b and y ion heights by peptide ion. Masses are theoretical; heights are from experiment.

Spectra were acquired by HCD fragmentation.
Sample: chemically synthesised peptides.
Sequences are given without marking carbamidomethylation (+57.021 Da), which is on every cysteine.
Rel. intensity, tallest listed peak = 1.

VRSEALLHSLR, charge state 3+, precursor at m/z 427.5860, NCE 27
m_z 175.1190 h 0.08 assignment y1
m_z 256.1768 h 0.02 assignment b2
m_z 256.6506 h 0.74 assignment y4(2+)
m_z 272.1479 h 0.02 assignment b5(2+)
m_z 288.2030 h 0.06 assignment y2
m_z 313.1927 h 0.22 assignment y5(2+)
m_z 328.6899 h 0.03 assignment b6(2+)
m_z 369.7347 h 0.03 assignment y6(2+)
m_z 375.2350 h 0.68 assignment y3
m_z 405.2532 h 0.06 assignment y7(2+)
m_z 453.7614 h 0.11 assignment b8(2+)
m_z 472.2514 h 0.11 assignment b4
m_z 497.2774 h 0.04 assignment b9(2+)
m_z 512.2939 h 1.00 assignment y4
m_z 513.2905 h 0.25 assignment y9(2+)
m_z 543.2885 h 0.53 assignment b5
m_z 591.3411 h 0.01 assignment y10(2+)
m_z 625.3780 h 0.29 assignment y5
m_z 656.3726 h 0.89 assignment b6
m_z 738.4621 h 0.03 assignment y6
m_z 769.4567 h 0.55 assignment b7

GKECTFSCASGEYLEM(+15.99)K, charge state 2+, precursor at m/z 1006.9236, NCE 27
m_z 186.1237 h 0.32 assignment b2
m_z 294.1482 h 1.00 assignment y2
m_z 315.1663 h 0.28 assignment b3
m_z 423.1908 h 0.51 assignment y3
m_z 475.1969 h 0.30 assignment b4
m_z 536.2748 h 0.28 assignment y4
m_z 576.2446 h 0.12 assignment b5
m_z 699.3382 h 0.37 assignment y5
m_z 723.3130 h 0.39 assignment b6
m_z 810.3451 h 0.14 assignment b7
m_z 885.4022 h 0.43 assignment y7
m_z 933.8708 h 0.30 assignment b16(2+)
m_z 970.3757 h 0.32 assignment b8
m_z 972.4343 h 0.56 assignment y8
m_z 1041.4128 h 0.41 assignment b9
m_z 1043.4714 h 0.46 assignment y9
m_z 1128.4448 h 0.12 assignment b10
m_z 1203.5021 h 0.17 assignment y10
m_z 1290.5341 h 0.73 assignment y11
m_z 1314.5089 h 0.31 assignment b12
m_z 1437.6025 h 0.16 assignment y12
m_z 1477.5723 h 0.16 assignment b13
m_z 1538.6501 h 0.15 assignment y13
m_z 1590.6562 h 0.30 assignment b14

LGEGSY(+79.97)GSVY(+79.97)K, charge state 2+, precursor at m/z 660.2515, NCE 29
m_z 147.1128 h 0.22 assignment y1
m_z 171.1128 h 0.43 assignment b2
m_z 357.1768 h 0.05 assignment b4
m_z 390.1425 h 0.55 assignment y2
m_z 482.1667 h 0.28 assignment y7(2+)
m_z 489.2109 h 0.17 assignment y3
m_z 510.6774 h 0.47 assignment y8(2+)
m_z 575.1987 h 0.25 assignment y9(2+)
m_z 576.2429 h 0.17 assignment y4
m_z 603.7094 h 0.49 assignment y10(2+)
m_z 633.2643 h 0.63 assignment y5
m_z 876.2940 h 0.38 assignment y6
m_z 963.3260 h 0.34 assignment y7
m_z 1020.3475 h 1.00 assignment y8
m_z 1149.3901 h 0.05 assignment y9
m_z 1206.4116 h 0.57 assignment y10

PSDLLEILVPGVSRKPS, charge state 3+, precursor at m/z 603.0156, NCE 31
m_z 185.0921 h 0.04 assignment b2
m_z 203.1026 h 0.07 assignment y2
m_z 300.1190 h 0.10 assignment b3
m_z 365.7140 h 0.01 assignment y7(2+)
m_z 413.2031 h 0.10 assignment b4
m_z 414.2403 h 1.00 assignment y8(2+)
m_z 463.7745 h 0.09 assignment y9(2+)
m_z 520.3166 h 0.02 assignment y10(2+)
m_z 526.2871 h 0.08 assignment b5
m_z 574.3307 h 0.04 assignment y5
m_z 576.8586 h 0.02 assignment y11(2+)
m_z 641.3799 h 0.05 assignment y12(2+)
m_z 655.3297 h 0.25 assignment b6
m_z 673.3992 h 0.02 assignment y6
m_z 697.9219 h 0.04 assignment y13(2+)
m_z 730.4206 h 0.09 assignment y7
m_z 768.4138 h 0.37 assignment b7
m_z 811.9774 h 0.03 assignment y15(2+)
m_z 827.4734 h 0.92 assignment y8
m_z 855.4935 h 0.05 assignment y16(2+)
m_z 881.4979 h 0.18 assignment b8
m_z 926.5418 h 0.06 assignment y9
m_z 980.5663 h 0.02 assignment b9
m_z 1039.6259 h 0.02 assignment y10

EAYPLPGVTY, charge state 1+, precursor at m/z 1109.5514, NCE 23
m_z 364.1503 h 0.02 assignment b3
m_z 461.2031 h 0.02 assignment b4
m_z 536.2715 h 1.00 assignment y5
m_z 574.2871 h 0.08 assignment b5
m_z 649.3555 h 0.01 assignment y6
m_z 671.3399 h 0.01 assignment b6
m_z 728.3614 h 0.03 assignment b7
m_z 746.4083 h 0.61 assignment y7
m_z 827.4298 h 0.29 assignment b8
m_z 909.4716 h 0.13 assignment y8
m_z 928.4775 h 0.10 assignment b9

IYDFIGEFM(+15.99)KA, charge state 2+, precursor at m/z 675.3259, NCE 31
m_z 218.1499 h 0.23 assignment y2
m_z 277.1547 h 0.40 assignment b2
m_z 365.1853 h 0.26 assignment y3
m_z 392.1816 h 0.97 assignment b3
m_z 512.2537 h 0.33 assignment y4
m_z 539.2500 h 0.20 assignment b4
m_z 641.2963 h 0.10 assignment y5
m_z 652.3341 h 0.02 assignment b5
m_z 698.3178 h 1.00 assignment y6
m_z 811.4019 h 0.44 assignment y7
m_z 958.4703 h 0.33 assignment y8
m_z 1073.4972 h 0.72 assignment y9
m_z 1236.5605 h 0.27 assignment y10

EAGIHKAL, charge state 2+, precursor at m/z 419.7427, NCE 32
m_z 132.1019 h 0.56 assignment y1
m_z 201.0870 h 0.09 assignment b2
m_z 203.1390 h 0.17 assignment y2
m_z 234.6501 h 0.21 assignment y4(2+)
m_z 258.1085 h 0.11 assignment b3
m_z 291.1921 h 0.14 assignment y5(2+)
m_z 319.7029 h 0.36 assignment y6(2+)
m_z 331.2340 h 0.64 assignment y3
m_z 354.1954 h 0.19 assignment b7(2+)
m_z 355.2214 h 0.39 assignment y7(2+)
m_z 468.2929 h 1.00 assignment y4
m_z 581.3770 h 0.07 assignment y5
m_z 636.3464 h 0.07 assignment b6
m_z 638.3984 h 0.30 assignment y6
m_z 707.3835 h 0.33 assignment b7
m_z 709.4355 h 0.13 assignment y7

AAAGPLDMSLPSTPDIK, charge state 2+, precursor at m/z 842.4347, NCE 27
m_z 143.0815 h 0.05 assignment b2
m_z 147.1128 h 0.05 assignment y1
m_z 214.1186 h 0.03 assignment b3
m_z 260.1969 h 0.13 assignment y2
m_z 271.1401 h 0.08 assignment b4
m_z 368.1928 h 0.02 assignment b5
m_z 375.2238 h 0.01 assignment y3
m_z 472.2766 h 0.40 assignment y4
m_z 479.2662 h 0.01 assignment y9(2+)
m_z 481.2769 h 0.08 assignment b6
m_z 573.3243 h 0.04 assignment y5
m_z 596.3038 h 0.07 assignment b7
m_z 660.3563 h 0.03 assignment y6
m_z 707.3683 h 0.32 assignment y13(2+)
m_z 727.3444 h 0.07 assignment b8
m_z 735.8791 h 0.17 assignment y14(2+)
m_z 757.4091 h 1.00 assignment y7
m_z 771.3976 h 0.09 assignment y15(2+)
m_z 806.9162 h 0.02 assignment y16(2+)
m_z 814.3763 h 0.04 assignment b9
m_z 870.4931 h 0.16 assignment y8
m_z 927.4604 h 0.09 assignment b10
m_z 957.5251 h 0.33 assignment y9
m_z 1088.5657 h 0.22 assignment y10
m_z 1203.5925 h 0.26 assignment y11
m_z 1212.5929 h 0.03 assignment b13
m_z 1316.6766 h 0.04 assignment y12
m_z 1413.7294 h 0.10 assignment y13
m_z 1470.7509 h 0.05 assignment y14
m_z 1541.7880 h 0.02 assignment y15

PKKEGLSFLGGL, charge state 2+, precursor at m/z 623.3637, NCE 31
m_z 132.1019 h 0.64 assignment y1
m_z 189.1234 h 0.54 assignment y2
m_z 226.1550 h 0.40 assignment b2
m_z 246.1448 h 0.47 assignment y3
m_z 354.2500 h 0.10 assignment b3
m_z 359.2289 h 0.31 assignment y4
m_z 370.7187 h 0.03 assignment b7(2+)
m_z 444.2529 h 0.39 assignment b8(2+)
m_z 483.2926 h 0.14 assignment b4
m_z 500.7949 h 1.00 assignment b9(2+)
m_z 506.2973 h 0.10 assignment y5
m_z 529.3057 h 0.51 assignment b10(2+)
m_z 540.3140 h 0.06 assignment b5
m_z 557.8164 h 0.57 assignment b11(2+)
m_z 574.8373 h 0.16 assignment y11(2+)
m_z 593.3293 h 0.10 assignment y6
m_z 653.3981 h 0.39 assignment b6
m_z 740.4301 h 0.20 assignment b7
m_z 763.4349 h 0.05 assignment y8
m_z 887.4985 h 0.42 assignment b8
m_z 892.4775 h 0.03 assignment y9
m_z 1000.5826 h 0.48 assignment b9
m_z 1020.5724 h 0.30 assignment y10
m_z 1057.6040 h 0.18 assignment b10
m_z 1114.6255 h 0.16 assignment b11

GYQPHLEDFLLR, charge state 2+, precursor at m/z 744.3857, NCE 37
m_z 175.1190 h 0.38 assignment y1
m_z 221.0921 h 0.28 assignment b2
m_z 288.2030 h 0.08 assignment y2
m_z 349.1506 h 0.08 assignment b3
m_z 401.2871 h 0.06 assignment y3
m_z 446.2034 h 0.02 assignment b4
m_z 521.7877 h 0.57 assignment y8(2+)
m_z 548.3555 h 0.77 assignment y4
m_z 570.3140 h 0.17 assignment y9(2+)
m_z 583.2623 h 0.03 assignment b5
m_z 663.3824 h 0.28 assignment y5
m_z 696.3464 h 0.02 assignment b6
m_z 792.4250 h 0.60 assignment y6
m_z 905.5091 h 0.92 assignment y7
m_z 940.4159 h 0.02 assignment b8
m_z 1042.5680 h 0.40 assignment y8
m_z 1087.4844 h 0.02 assignment b9
m_z 1139.6207 h 1.00 assignment y9
m_z 1200.5684 h 0.01 assignment b10
m_z 1267.6793 h 0.01 assignment y10

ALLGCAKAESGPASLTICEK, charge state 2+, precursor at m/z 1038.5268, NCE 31
m_z 147.1128 h 0.10 assignment y1
m_z 185.1284 h 0.27 assignment b2
m_z 276.1554 h 0.15 assignment y2
m_z 298.2125 h 0.13 assignment b3
m_z 355.2340 h 0.10 assignment b4
m_z 436.1860 h 1.00 assignment y3
m_z 515.2646 h 0.13 assignment b5
m_z 549.2701 h 0.39 assignment y4
m_z 578.2950 h 0.04 assignment b12(2+)
m_z 586.3018 h 0.24 assignment b6
m_z 613.8135 h 0.09 assignment b13(2+)
m_z 650.3178 h 0.51 assignment y5
m_z 657.3295 h 0.06 assignment b14(2+)
m_z 714.3967 h 0.13 assignment b7
m_z 745.8796 h 0.07 assignment y14(2+)
m_z 763.4019 h 0.16 assignment y6
m_z 764.3954 h 0.10 assignment b16(2+)
m_z 781.3981 h 0.09 assignment y15(2+)
m_z 785.4338 h 0.30 assignment b8
m_z 850.4339 h 0.25 assignment y7
m_z 861.4135 h 0.09 assignment y16(2+)
m_z 889.9242 h 0.22 assignment y17(2+)
m_z 914.4764 h 0.31 assignment b9
m_z 921.4710 h 0.03 assignment y8
m_z 946.4662 h 0.25 assignment y18(2+)
m_z 965.4741 h 0.03 assignment b19(2+)
m_z 1001.5084 h 0.15 assignment b10
m_z 1003.0083 h 0.04 assignment y19(2+)
m_z 1018.5237 h 0.25 assignment y9
m_z 1058.5299 h 0.15 assignment b11
m_z 1075.5452 h 0.31 assignment y10
m_z 1162.5773 h 0.43 assignment y11
m_z 1226.6198 h 0.06 assignment b13
m_z 1291.6199 h 0.33 assignment y12
m_z 1313.6519 h 0.06 assignment b14
m_z 1362.6570 h 0.55 assignment y13
m_z 1426.7358 h 0.10 assignment b15
m_z 1490.7520 h 0.24 assignment y14
m_z 1527.7836 h 0.07 assignment b16
m_z 1561.7891 h 0.15 assignment y15
m_z 1640.8677 h 0.09 assignment b17
m_z 1778.8412 h 0.07 assignment y17

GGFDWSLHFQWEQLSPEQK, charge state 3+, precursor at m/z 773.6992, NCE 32
m_z 115.0502 h 0.03 assignment b2
m_z 147.1128 h 0.10 assignment y1
m_z 262.1186 h 0.15 assignment b3
m_z 275.1714 h 0.26 assignment y2
m_z 377.1456 h 0.19 assignment b4
m_z 404.2140 h 0.05 assignment y3
m_z 501.2667 h 1.00 assignment y4
m_z 563.2249 h 0.07 assignment b5
m_z 588.2988 h 0.59 assignment y5
m_z 650.2569 h 0.02 assignment b6
m_z 681.3067 h 0.02 assignment b11(2+)
m_z 701.3828 h 0.29 assignment y6
m_z 745.8280 h 0.03 assignment b12(2+)
m_z 778.8782 h 0.13 assignment y12(2+)
m_z 829.4414 h 0.19 assignment y7
m_z 835.4203 h 0.03 assignment y13(2+)
m_z 878.9363 h 0.07 assignment y14(2+)
m_z 900.3999 h 0.07 assignment b8
m_z 958.4840 h 0.17 assignment y8
m_z 971.9760 h 0.06 assignment y15(2+)
m_z 1029.4894 h 0.10 assignment y16(2+)
m_z 1047.4683 h 0.06 assignment b9
m_z 1144.5634 h 0.12 assignment y9
m_z 1175.5269 h 0.16 assignment b10
m_z 1272.6219 h 0.05 assignment y10
m_z 1361.6062 h 0.05 assignment b11
m_z 1419.6903 h 0.08 assignment y11
m_z 1490.6488 h 0.04 assignment b12
m_z 1556.7493 h 0.02 assignment y12

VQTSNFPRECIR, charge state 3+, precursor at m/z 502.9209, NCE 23
m_z 228.1343 h 0.13 assignment b2
m_z 415.7187 h 0.02 assignment y6(2+)
m_z 489.2529 h 0.01 assignment y7(2+)
m_z 546.2744 h 0.01 assignment y8(2+)
m_z 589.7904 h 0.09 assignment y9(2+)
m_z 640.3142 h 1.00 assignment y10(2+)
m_z 704.3435 h 0.16 assignment y11(2+)